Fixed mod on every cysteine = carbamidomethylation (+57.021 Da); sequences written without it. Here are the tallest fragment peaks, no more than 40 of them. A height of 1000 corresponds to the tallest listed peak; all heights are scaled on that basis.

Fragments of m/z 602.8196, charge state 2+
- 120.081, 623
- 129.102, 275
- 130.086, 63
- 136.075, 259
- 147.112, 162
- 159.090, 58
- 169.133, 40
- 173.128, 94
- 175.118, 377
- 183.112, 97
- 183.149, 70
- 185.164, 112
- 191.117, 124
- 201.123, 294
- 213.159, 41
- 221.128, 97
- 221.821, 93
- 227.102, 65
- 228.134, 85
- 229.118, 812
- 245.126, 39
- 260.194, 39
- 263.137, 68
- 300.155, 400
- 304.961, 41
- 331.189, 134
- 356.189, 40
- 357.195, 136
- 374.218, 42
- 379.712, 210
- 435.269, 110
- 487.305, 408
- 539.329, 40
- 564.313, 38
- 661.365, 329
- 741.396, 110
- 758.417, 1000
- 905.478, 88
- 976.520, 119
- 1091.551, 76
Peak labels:
ion	m/z
y1+	175.118
y3+	435.269
y4+	564.313
y5+	661.365
y5++	331.189
y6+	758.417
y6++	379.712
y7+	905.478
y8+	976.520
y9+	1091.551
b2+	229.118
b3+	300.155
y6-NH3+	741.396
a2+	201.123
internal-PE	227.102
internal-FP	245.126
imm F	120.081
First choice: LDAFPPELFR
ID confidence: 99%
Modifications: none
Molecular formula: C58H85N13O15
Calculated monoisotopic mass: 1203.6288 Da
Error: -3.5 ppm
Matched intensity: 66%
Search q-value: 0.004
Source protein: Leucine-rich repeat-containing protein 47 (Lrrc47, Q505F5)
Protein's organism: Mus musculus
Precursor neutral mass: 1203.625 Da
Order taken from the database: L8-F9

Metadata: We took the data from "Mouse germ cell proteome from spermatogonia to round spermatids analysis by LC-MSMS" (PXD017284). Organism(s): Mus musculus. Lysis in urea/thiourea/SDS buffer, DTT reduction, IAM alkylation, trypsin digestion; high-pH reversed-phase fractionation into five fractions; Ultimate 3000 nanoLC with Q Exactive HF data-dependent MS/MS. Enzyme used for proteolysis: trypsin. The spectra come from Q Exactive HF, and fragmentation was by HCD.